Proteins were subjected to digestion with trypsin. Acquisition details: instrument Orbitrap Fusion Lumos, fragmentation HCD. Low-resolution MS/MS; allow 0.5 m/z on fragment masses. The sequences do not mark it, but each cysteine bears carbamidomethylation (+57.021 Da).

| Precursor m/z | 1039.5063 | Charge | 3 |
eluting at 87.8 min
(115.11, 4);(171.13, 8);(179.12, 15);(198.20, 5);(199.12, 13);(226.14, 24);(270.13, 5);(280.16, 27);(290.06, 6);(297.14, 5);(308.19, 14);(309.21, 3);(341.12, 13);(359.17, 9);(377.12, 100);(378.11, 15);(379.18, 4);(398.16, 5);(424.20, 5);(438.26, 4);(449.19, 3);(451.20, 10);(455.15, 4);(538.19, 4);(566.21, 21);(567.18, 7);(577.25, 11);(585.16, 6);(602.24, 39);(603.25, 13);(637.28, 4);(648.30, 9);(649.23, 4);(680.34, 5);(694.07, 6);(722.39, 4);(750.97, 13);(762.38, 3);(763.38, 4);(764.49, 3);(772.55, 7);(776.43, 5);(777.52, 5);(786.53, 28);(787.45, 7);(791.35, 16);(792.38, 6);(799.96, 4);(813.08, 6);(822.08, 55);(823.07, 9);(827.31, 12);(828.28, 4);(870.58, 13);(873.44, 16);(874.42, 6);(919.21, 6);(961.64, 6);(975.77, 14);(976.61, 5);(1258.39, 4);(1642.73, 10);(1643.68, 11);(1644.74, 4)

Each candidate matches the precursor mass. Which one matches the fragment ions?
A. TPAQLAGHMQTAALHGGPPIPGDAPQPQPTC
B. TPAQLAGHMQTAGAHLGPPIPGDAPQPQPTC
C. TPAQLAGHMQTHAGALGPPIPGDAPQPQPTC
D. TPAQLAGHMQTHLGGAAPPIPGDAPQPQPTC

Option: D; peptide: TPAQLAGHMQTHLGGAAPPIPGDAPQPQPTC.

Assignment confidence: 98%
Ion assignments: y1 (179.12); y2 (280.16); y3 (377.12); y5 (602.24); y7 (827.31); b2 (199.12); b3 (270.13); b4 (398.16); b8 (776.43); b12²⁺ (637.28); b13²⁺ (694.07); b14²⁺ (722.39); b15²⁺ (750.97); b16²⁺ (786.53); b17 (1642.73); b17²⁺ (822.08); b18²⁺ (870.58); b19²⁺ (919.21); b20²⁺ (975.77); b26²⁺ (1258.39); y3-H2O (359.17); y5-NH3 (585.16); y16-H2O²⁺ (799.96); b16-H2O²⁺ (777.52); b17-H2O²⁺ (813.08); a2 (171.13); y3 isotope (378.11); y5 isotope (603.25); y7 isotope (828.28); b17 isotope (1643.68)